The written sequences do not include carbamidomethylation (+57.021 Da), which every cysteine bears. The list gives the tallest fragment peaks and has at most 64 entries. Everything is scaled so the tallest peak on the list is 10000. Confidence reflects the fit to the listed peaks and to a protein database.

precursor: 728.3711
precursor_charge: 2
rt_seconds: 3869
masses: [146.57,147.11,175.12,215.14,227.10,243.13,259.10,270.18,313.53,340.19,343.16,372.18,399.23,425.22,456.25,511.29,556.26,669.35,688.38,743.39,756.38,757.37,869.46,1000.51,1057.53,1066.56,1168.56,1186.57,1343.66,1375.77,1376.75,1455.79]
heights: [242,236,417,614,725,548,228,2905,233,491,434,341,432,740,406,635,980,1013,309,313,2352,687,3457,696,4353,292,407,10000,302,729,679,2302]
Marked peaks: 175.12 y1 +R, 425.22 y3 +SY, 556.26 y4 +M, 669.35 y5 +I, 756.38 y6 +S, 869.46 y7 +L, 1000.51 y8 +M, 1057.53 y9 +G, 1186.57 y10 +E, 270.18 b2 +LK(fo), 399.23 b3 +E, 456.25 b4 +G, 1168.56 y10-H2O, 343.16 internal K(fo)EG
Leading candidate: LK(fo)EGMLSIMSYR
Reliability: highly likely, 90%
Modifications: formylation on K2; Formula: C63H106N16O19S2; Calculated mass: 1454.7262 Da; Intensity explained: 74%; Bonds covered: 9 of 11

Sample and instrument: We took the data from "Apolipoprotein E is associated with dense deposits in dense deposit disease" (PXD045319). The sample analysed here came from Homo sapiens. The sample: material: laser-microdissected glomeruli (FFPE kidney biopsy); clinical group: C3 glomerulonephritis. Protease for the digest: trypsin.